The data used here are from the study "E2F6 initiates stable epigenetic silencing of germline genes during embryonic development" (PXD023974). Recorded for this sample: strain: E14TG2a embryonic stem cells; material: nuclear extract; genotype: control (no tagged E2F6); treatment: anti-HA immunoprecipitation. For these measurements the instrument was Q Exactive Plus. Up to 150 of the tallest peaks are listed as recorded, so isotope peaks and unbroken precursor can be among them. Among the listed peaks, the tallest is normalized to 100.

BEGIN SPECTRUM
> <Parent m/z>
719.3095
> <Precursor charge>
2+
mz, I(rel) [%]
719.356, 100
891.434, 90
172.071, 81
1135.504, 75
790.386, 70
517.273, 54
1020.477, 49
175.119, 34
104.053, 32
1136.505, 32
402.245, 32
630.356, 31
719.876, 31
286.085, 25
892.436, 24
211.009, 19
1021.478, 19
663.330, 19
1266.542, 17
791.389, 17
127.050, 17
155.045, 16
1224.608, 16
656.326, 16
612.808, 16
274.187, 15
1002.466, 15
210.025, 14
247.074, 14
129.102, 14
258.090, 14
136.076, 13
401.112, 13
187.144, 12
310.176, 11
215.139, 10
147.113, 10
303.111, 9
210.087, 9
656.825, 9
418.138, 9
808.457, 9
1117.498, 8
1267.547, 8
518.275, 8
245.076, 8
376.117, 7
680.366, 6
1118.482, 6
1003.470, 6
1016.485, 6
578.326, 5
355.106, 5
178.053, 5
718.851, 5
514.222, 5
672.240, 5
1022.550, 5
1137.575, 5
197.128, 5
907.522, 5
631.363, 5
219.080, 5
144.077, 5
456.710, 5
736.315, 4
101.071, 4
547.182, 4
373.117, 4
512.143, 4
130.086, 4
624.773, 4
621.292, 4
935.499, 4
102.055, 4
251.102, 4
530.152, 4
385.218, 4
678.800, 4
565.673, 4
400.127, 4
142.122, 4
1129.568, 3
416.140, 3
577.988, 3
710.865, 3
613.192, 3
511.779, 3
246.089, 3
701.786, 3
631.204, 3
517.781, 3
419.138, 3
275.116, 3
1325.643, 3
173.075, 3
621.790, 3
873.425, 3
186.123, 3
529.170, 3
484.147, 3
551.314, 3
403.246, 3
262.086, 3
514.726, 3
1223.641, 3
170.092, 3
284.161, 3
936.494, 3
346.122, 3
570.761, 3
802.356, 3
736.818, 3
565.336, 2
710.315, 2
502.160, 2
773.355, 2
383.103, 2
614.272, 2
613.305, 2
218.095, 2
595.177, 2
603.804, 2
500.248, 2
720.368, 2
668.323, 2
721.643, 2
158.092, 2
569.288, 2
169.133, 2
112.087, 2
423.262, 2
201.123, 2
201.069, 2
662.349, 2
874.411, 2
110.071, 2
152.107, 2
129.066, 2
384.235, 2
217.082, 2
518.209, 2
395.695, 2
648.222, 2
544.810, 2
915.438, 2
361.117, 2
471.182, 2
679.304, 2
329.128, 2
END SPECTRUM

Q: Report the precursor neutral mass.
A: Evaluating 2 × (m/z − 1.00728) gives 1436.604 Da.

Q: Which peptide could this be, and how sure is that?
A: GNMDETC(+57.02)IDQVR
Estimated confidence: 99%

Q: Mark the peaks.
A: 175.119 = y(1)+; 274.187 = y(2)+; 402.245 = y(3)+; 517.273 = y(4)+; 630.356 = y(5)+; 790.386 = y(6)+; 395.695 = y(6)++; 891.434 = y(7)+; 1020.477 = y(8)+; 1135.504 = y(9)+; 1266.542 = y(10)+; 172.071 = b(2)+; 303.111 = b(3)+; 418.138 = b(4)+; 547.182 = b(5)+; 158.092 = y(1)-NH3+; 384.235 = y(3)-H2O+; 385.218 = y(3)-NH3+; 500.248 = y(4)-NH3+; 773.355 = y(6)-NH3+; 873.425 = y(7)-H2O+; 874.411 = y(7)-NH3+; 1002.466 = y(8)-H2O+; 1117.498 = y(9)-H2O+; 1118.482 = y(9)-NH3+; 624.773 = y(10)-H2O++; 155.045 = b(2)-NH3+; 286.085 = b(3)-NH3+; 400.127 = b(4)-H2O+; 401.112 = b(4)-NH3+; 529.170 = b(5)-H2O+; 530.152 = b(5)-NH3+; 631.204 = b(6)-NH3+; 144.077 = a(2)+; 275.116 = a(3)+; 217.082 = int. DE-CO; 218.095 = int. NM-CO; 219.080 = int. MD-CO; 245.076 = int. DE; 246.089 = int. NM; 247.074 = int. MD; 262.086 = int. TC(+57.02); 346.122 = int. DET; 361.117 = int. NMD; 376.117 = int. MDE; 101.071 = Imm-Q; 102.055 = Imm-E; 104.053 = Imm-M; 112.087 = Imm-R-NH3; 173.075 = b(2)+ isotope; 403.246 = y(3)+ isotope; 419.138 = b(4)+ isotope; 518.275 = y(4)+ isotope; 631.363 = y(5)+ isotope; 791.389 = y(6)+ isotope; 892.436 = y(7)+ isotope; 1003.470 = y(8)-H2O+ isotope; 1021.478 = y(8)+ isotope; 1136.505 = y(9)+ isotope; 1267.547 = y(10)+ isotope

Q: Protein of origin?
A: Lysine-rich nucleolar protein 1 (Knop1, Q9Z2Q2), residues 324 to 335.

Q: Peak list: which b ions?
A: b2, b3, b4 and b5.

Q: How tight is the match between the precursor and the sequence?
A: Theory gives m/z 719.3085; the error is then +1.4 ppm.